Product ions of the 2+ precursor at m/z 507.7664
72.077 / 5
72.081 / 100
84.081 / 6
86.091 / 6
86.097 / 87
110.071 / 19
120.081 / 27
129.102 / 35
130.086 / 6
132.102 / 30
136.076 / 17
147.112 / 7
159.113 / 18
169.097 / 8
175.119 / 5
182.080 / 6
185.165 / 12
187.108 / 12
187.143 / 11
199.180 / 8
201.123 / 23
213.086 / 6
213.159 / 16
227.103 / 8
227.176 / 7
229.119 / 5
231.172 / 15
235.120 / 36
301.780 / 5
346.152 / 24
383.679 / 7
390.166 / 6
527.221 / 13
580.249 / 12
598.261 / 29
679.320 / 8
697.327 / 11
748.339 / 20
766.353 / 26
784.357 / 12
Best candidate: HPEYAVSVL (high, 99%)
Monoisotopic mass: 1013.5182 Da
Bonds covered: 6 of 8
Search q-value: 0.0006
Taxon: Bos taurus
Precursor neutral mass: 1013.518 Da
Residues whose order the peaks leave open: H1-P2, E3-Y4
Explained peaks: 72.081 imm V; 86.097 imm L/I; 110.071 imm H; 132.102 y1; 136.076 imm Y; 159.113 int VS-28; 169.097 int VS-18; 187.108 int VS; 213.159 y2-18; 227.103 int PE; 231.172 y2; 235.120 b2; 346.152 b3-18; 383.679 b7-18^2; 390.166 int PEY; 527.221 b4; 580.249 b5-18; 598.261 b5; 679.320 b6-18; 697.327 b6; 766.353 b7-18; 784.357 b7

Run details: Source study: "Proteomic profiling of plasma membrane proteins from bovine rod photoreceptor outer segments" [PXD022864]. Species listed for the study: Bos taurus and Mus musculus. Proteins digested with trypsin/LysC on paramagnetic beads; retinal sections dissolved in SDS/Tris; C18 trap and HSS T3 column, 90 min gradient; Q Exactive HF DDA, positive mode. Conditions of this sample: material: retina serial section; section number: 4. Cleaved with trypsin. Fragmentation: HCD; instrument: Q Exactive HF.